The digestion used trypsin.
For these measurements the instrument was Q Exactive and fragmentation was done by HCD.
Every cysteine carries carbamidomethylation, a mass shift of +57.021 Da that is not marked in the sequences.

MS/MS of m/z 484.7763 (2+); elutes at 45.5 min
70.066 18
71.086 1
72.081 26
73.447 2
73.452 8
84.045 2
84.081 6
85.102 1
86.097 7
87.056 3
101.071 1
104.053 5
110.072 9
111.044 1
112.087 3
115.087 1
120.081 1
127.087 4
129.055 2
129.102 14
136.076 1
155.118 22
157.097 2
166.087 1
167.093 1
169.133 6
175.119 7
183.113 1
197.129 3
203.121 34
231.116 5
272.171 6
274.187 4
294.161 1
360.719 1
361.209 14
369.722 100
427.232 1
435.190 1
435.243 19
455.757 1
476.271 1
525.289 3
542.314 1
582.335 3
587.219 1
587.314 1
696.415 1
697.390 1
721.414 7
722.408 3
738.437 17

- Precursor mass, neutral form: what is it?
  In daltons, 967.538, from (m/z − 1.00728) × 2.

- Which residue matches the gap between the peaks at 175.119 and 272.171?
  Between the peaks lies a gap of 97.052, matching proline (P), for which the residue mass is 97.053.

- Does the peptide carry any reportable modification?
  None to report.

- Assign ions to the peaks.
  175.12 (y1 +R) | 272.17 (y2 +P) | 542.31 (y4 +NR) | 738.44 (y6 +PV) | 369.72 (y6(2+)) | 435.24 (y7(2+) +M) | 231.12 (b2 +VM) | 525.29 (y4-NH3) | 721.41 (y6-NH3) | 361.21 (y6-NH3(2+)) | 203.12 (a2) | 169.13 (PV-CO internal) | 197.13 (PV internal) | 70.07 (immonium P) | 72.08 (immonium V) | 87.06 (immonium N) | 104.05 (immonium M) | 112.09 (immonium R-NH3)

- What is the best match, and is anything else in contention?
  VMPVNRPR (99%)

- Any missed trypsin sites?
  Zero missed sites.

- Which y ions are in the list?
  y1, y2, y4, y6 and y7.

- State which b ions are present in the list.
  b2.